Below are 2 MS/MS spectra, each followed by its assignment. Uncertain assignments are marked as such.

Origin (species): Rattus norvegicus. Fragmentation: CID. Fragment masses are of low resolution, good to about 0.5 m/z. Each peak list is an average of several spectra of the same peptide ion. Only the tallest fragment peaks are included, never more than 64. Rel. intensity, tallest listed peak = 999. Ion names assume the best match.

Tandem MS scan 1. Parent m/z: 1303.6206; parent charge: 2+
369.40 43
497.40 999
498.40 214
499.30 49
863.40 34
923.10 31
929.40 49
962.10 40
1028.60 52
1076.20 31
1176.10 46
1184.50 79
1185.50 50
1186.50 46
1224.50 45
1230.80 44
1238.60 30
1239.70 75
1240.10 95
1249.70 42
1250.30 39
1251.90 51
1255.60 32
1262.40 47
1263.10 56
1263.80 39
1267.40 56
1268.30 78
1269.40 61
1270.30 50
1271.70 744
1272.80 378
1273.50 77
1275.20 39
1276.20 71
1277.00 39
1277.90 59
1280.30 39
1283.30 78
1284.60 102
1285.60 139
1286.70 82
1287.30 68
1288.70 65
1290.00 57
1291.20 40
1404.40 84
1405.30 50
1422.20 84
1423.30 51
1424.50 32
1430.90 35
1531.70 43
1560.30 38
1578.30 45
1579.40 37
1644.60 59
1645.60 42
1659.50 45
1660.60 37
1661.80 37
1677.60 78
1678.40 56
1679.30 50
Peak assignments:
497.40,y4
929.40,y8
1184.50,y11 +GVV
1531.70,y14 +TFV
1644.60,y15 +L
962.10,b7
1176.10,b9 +LT
1422.20,b11 +FV
1578.30,b13 +GV
1677.60,b14 +V
1404.40,b11-H2O
1659.50,b14-H2O
498.40,y4+i
1185.50,y11+i
1405.30,b11-H2O+i
1423.30,b11+i
1579.40,b13+i
1645.60,y15+i
1660.60,b14-H2O+i
1678.40,b14+i
First choice: FMEYEM[Oxidation]DLTFVGVVGM[Oxidation]LDPPRK
Match probability: 0.60
Could also be: FM[Oxidation]EYEMDLTFVGVVGM[Oxidation]LDPPRK (0.30)

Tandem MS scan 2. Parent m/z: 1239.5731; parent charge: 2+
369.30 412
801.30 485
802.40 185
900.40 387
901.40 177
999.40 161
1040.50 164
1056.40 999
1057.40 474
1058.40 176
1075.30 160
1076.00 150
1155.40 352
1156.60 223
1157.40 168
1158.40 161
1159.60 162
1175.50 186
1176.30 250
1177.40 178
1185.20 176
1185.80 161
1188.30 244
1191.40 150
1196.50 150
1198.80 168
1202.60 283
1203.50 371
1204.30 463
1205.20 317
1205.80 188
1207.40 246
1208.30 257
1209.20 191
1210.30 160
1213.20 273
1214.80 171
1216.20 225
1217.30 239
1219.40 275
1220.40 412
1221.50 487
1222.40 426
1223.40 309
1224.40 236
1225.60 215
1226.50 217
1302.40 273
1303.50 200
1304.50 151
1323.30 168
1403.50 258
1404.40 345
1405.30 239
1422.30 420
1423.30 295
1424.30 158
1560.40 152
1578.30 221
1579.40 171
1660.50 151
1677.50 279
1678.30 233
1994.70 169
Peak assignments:
369.30,y3 +PPR
801.30,y7
900.40,y8 +V
999.40,y9 +V
1056.40,y10 +G
1155.40,y11 +V
1302.40,y12 +F
1403.50,y13 +T
1075.30,b8
1176.30,b9 +T
1323.30,b10 +F
1422.30,b11 +V
1578.30,b13 +GV
1677.50,b14 +V
1994.70,b17 +GM[Oxidation]L
1404.40,b11-H2O
1560.40,b13-H2O
802.40,y7+i
901.40,y8+i
1057.40,y10+i
1156.60,y11+i
1177.40,b9+i
1303.50,y12+i
1405.30,b11-H2O+i
1423.30,b11+i
1579.40,b13+i
1678.30,b14+i
First choice: FMEYEM[Oxidation]DLTFVGVVGM[Oxidation]LDPPR
Match probability: 0.60
Could also be: FM[Oxidation]EYEMDLTFVGVVGM[Oxidation]LDPPR (0.25)